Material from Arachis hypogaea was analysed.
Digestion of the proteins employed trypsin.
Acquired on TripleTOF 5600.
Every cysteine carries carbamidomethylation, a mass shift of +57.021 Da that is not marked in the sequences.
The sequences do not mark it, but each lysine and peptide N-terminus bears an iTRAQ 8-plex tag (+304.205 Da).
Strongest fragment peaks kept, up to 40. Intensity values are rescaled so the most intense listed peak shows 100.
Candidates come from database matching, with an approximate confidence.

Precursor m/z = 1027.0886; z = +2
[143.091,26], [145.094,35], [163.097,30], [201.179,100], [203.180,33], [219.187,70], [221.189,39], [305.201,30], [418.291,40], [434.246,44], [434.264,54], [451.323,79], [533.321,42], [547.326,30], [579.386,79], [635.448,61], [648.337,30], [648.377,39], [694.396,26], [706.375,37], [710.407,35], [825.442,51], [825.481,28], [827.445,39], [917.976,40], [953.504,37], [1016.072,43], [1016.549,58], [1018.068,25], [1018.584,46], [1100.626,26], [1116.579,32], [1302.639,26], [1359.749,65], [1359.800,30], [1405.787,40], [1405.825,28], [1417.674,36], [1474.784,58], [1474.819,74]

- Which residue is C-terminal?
  Lysine, i.e. K.

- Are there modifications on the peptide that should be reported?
  Yes, specifically deamidation on N2.

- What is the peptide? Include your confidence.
  IN(+0.98)DIRVEVDDQK
Assignment confidence: almost certain, 98%
Could also be: none found

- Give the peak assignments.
    418.291 b1
  451.323 y1
  533.321 b2
  579.386 y2
  694.396 y3
  1018.068 prec-H2O(2+)
  1359.749 b9
  1405.787 y9
  1474.784 b10

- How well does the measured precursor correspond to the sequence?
  The computed m/z is 1027.0729; the error is therefore +15.3 ppm.

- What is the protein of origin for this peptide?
  SHSP domain-containing protein (Ahy_B07g088599, A0A444YEY7), residues 191 to 202 (not unique: other genes encoding it, 3).

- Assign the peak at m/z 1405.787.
  m/z 1405.787 is assigned as y9, that is, the last 9 residues (IRVEVDDQK), charge 1+.